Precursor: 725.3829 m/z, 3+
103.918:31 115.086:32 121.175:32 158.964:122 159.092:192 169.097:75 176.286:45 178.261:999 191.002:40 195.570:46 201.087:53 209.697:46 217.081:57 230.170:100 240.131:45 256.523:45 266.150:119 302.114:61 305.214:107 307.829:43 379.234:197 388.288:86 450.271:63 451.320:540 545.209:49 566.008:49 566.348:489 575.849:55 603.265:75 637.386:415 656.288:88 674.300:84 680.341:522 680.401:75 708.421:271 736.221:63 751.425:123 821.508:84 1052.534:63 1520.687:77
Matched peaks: 451.320 (y(1)), 566.348 (y(2)), 637.386 (y(3)), 708.421 (y(4)), 821.508 (y(5)), 217.081 (b(2)), 603.265 (b(6)), 674.300 (b(7)), 1052.534 (b(11)), 656.288 (b(7)-H2O), 169.097 (int AP), 266.150 (int APP), 302.114 (int WD), 379.234 (int LAPP), 680.341 (int PPALWD), 159.092 (W immonium), 305.214 (intact tag)
Rank 1: ESDTGLAPPALWDLAADK(+304.21) (secure, 99%)
Calculated mass: 2173.1228 Da; Precursor mass error: +1.9 ppm; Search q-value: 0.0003; Protein match: 26S proteasome regulatory subunit 7 (Psmc2, P46471); Protein positions: 67-84; Protein's organism: Mus musculus; Observed mass: 2173.127 Da

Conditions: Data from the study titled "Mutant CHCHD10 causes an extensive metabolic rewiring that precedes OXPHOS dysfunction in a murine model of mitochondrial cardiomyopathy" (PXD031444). Organism(s): Mus musculus. The sample: material: heart. The enzyme used for digestion was trypsin. Instrument: Orbitrap Fusion Lumos (fragmentation by HCD).